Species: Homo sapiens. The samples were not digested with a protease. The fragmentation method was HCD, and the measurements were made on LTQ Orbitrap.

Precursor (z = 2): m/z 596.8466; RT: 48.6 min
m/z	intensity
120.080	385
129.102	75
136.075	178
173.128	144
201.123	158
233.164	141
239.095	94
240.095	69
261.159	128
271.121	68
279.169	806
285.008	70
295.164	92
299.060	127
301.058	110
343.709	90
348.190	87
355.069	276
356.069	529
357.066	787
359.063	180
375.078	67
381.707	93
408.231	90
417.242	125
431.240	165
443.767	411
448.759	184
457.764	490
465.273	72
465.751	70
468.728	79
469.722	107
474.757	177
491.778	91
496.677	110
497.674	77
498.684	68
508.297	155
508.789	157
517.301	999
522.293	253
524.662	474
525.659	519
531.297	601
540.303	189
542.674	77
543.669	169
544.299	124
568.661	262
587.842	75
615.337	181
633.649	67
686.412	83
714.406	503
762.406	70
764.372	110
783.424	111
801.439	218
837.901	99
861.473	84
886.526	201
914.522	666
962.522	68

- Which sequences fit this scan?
  MRQKAVSLFL [almost certain]

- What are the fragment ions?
  120.080 immonium F
261.159 y2-H2O
271.121 b2-NH3
279.169 y2
348.190 int SLF
448.759 b8-H2O^2
457.764 b8^2
522.293 b9-H2O^2
531.297 b9^2
544.299 b4
587.842 parent-H2O^2
615.337 b5
686.412 a6
714.406 b6
783.424 b7-H2O
801.439 b7
886.526 a8
914.522 b8

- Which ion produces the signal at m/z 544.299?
  The m/z 544.299 peak is b4, meaning the first 4 residues (MRQK), charge 1+.

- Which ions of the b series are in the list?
  b4, b5, b6, b7, b8 and b9.

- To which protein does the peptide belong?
  Interferon alpha-inducible protein 6 (IFI6, P09912), residues 1 to 10.

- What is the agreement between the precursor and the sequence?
  The error is -1.0 ppm, given a calculated m/z of 596.8472.